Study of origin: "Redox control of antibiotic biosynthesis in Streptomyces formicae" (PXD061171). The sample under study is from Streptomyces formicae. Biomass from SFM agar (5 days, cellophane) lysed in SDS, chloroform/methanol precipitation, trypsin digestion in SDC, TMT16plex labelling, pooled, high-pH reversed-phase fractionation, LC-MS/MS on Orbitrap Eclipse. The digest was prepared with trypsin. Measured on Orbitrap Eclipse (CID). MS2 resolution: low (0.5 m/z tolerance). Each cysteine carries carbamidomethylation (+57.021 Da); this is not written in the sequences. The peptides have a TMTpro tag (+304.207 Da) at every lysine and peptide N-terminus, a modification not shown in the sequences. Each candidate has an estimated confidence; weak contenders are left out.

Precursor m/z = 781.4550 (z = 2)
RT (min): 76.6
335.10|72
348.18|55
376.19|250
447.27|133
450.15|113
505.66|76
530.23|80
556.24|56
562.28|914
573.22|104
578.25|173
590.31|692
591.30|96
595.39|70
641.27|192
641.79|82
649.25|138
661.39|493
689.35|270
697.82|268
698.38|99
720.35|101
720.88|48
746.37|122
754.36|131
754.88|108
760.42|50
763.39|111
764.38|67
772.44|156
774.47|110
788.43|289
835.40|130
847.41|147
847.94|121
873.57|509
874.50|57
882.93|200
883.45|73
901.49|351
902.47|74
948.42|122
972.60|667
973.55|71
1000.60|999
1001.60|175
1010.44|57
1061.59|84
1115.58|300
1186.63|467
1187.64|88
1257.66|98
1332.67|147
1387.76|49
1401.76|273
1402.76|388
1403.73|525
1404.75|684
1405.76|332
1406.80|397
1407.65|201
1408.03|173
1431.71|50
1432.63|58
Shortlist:
* AADVIVVPGGGFR	0.99
Modifications: only the fixed ones
Bonds covered: 8 of 12
Taxon: Streptomyces formicae
Precursor neutral mass: 1560.895 Da
Residues the ladder does not order: P8-F12
Interpreted peaks:
| m/z | ion |
|---|---|
| 348.18 | a1 |
| 376.19 | b1 |
| 447.27 | b2 |
| 562.28 | b3 |
| 573.22 | y6-NH3 |
| 590.31 | y6 |
| 591.30 | y6 iso1 |
| 661.39 | b4 |
| 689.35 | y7 |
| 746.37 | a5 |
| 772.44 | precursor-H2O++ |
| 774.47 | b5 |
| 788.43 | y8 |
| 873.57 | b6 |
| 874.50 | b6 iso1 |
| 883.45 | y9-H2O |
| 901.49 | y9 |
| 902.47 | y9 iso1 |
| 972.60 | b7 |
| 973.55 | b7 iso1 |
| 1000.60 | y10 |
| 1001.60 | y10 iso1 |
| 1115.58 | y11 |
| 1186.63 | y12 |
| 1187.64 | y12 iso1 |
| 1387.76 | b12 |